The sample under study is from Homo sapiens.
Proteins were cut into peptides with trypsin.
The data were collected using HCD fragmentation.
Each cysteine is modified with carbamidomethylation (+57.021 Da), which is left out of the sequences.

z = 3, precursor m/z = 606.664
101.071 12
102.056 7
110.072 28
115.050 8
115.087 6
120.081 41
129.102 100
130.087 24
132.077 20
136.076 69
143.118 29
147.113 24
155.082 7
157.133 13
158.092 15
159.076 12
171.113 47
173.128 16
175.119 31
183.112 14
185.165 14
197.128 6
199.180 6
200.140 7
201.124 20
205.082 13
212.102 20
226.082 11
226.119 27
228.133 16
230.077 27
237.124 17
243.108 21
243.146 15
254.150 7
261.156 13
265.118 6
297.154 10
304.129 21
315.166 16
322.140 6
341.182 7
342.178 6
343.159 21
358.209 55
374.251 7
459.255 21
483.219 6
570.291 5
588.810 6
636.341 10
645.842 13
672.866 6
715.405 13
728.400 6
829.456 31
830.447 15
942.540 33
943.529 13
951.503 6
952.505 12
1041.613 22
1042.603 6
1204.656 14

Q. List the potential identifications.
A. LGGDLGTYVINKQTPNK
Estimated confidence: confident

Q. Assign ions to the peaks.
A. y1+ (147.113); y2+ (261.156); y3+ (358.209); y4+ (459.255); y6+ (715.405); y7+ (829.456); y8+ (942.540); y9+ (1041.613); y10+ (1204.656); b2+ (171.113); b3+ (228.133); b4+ (343.159); y1-H2O+ (129.102); y1-NH3+ (130.087); y2-H2O+ (243.146); y3-NH3+ (341.182); y5-NH3+ (570.291); y12-H2O++ (672.866); a2+ (143.118); a3+ (200.140); a4+ (315.166); internal-GGD (230.077); internal-GTY-H2O (304.129); internal-GTY (322.140); imm. Q (101.071); imm. Y (136.076)